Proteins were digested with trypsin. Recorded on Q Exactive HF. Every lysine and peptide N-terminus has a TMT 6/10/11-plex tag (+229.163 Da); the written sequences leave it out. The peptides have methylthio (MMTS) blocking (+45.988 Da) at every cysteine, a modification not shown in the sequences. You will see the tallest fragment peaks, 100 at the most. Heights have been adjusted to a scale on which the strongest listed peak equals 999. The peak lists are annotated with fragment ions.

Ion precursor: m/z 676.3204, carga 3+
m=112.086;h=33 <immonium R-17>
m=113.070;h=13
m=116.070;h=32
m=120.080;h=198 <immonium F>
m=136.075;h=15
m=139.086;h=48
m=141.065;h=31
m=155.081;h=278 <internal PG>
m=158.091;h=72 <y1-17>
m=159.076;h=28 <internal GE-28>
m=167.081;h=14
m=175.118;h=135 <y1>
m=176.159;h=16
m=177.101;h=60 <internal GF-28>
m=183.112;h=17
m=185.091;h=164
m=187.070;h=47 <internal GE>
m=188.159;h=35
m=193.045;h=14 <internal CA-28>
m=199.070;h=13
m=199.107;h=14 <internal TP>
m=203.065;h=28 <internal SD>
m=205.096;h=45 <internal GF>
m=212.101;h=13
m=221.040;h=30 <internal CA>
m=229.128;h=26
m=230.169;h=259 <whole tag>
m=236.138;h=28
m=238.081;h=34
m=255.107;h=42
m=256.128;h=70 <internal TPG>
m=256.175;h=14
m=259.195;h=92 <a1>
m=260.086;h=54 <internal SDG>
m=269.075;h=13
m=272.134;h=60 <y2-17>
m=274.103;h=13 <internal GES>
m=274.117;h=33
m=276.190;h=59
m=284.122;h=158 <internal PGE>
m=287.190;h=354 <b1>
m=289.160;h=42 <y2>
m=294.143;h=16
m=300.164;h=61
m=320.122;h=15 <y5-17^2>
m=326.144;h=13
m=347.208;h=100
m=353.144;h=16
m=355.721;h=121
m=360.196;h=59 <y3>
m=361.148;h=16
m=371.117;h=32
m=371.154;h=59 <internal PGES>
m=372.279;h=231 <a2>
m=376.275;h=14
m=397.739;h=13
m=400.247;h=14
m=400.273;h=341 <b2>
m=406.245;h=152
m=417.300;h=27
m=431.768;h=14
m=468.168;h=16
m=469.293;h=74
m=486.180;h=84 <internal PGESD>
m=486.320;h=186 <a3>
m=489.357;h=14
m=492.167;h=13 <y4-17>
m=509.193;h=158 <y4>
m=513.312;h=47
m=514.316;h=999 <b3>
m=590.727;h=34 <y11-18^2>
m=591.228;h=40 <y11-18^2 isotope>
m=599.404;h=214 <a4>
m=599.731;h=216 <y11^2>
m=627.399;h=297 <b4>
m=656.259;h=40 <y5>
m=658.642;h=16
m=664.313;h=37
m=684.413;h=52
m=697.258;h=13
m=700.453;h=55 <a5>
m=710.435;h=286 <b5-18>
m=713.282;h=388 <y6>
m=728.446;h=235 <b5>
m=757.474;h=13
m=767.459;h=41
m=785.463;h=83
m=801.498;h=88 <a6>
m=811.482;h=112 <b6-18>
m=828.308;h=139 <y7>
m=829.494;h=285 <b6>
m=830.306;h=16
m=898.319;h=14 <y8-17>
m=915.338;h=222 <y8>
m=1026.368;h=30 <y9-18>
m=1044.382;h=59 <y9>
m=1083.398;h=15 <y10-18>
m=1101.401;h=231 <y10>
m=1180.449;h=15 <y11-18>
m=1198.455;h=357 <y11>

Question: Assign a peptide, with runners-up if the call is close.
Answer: GLNLTTPGESDGFCANR
Reliability: high, 99%
Other contenders: nothing close